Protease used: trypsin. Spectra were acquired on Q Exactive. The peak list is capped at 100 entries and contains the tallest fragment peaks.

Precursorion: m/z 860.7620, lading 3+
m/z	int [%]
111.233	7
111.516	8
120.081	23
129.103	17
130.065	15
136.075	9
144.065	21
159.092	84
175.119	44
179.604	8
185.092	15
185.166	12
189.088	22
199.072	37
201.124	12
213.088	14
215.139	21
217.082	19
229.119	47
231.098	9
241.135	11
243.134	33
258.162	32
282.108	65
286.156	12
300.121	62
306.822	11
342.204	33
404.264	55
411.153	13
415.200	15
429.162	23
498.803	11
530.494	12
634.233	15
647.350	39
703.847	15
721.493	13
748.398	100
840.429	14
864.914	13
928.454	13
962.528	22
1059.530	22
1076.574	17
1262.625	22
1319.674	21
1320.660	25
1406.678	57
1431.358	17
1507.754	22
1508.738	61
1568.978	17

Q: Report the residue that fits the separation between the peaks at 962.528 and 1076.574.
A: Taking the difference yields 114.046, in agreement with asparagine (N), residue mass 114.043.

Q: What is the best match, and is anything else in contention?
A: DTTEWVELVTSGWNTLTGADTKR
Match probability: 99%

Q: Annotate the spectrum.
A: 159.09 = immonium W, 175.12 = y1, 189.09 = a2, 199.07 = b2-H2O, 201.12 = internal-VT, 213.09 = internal-TE-H2O, 215.14 = internal-TL, 217.08 = b2, 229.12 = internal-VE, 231.10 = internal-TE, 243.13 = internal-EL, 258.16 = internal-WV-CO, 286.16 = internal-WV, 300.12 = b3-H2O, 342.20 = internal-VEL, 404.26 = y3, 415.20 = internal-EWV, 429.16 = b4-H2O, 647.35 = y6, 703.85 = y13++, 748.40 = y7, 962.53 = y9, 1076.57 = y10, 1319.67 = y12, 1507.75 = y14

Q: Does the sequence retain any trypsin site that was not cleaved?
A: 1 in total, after K22.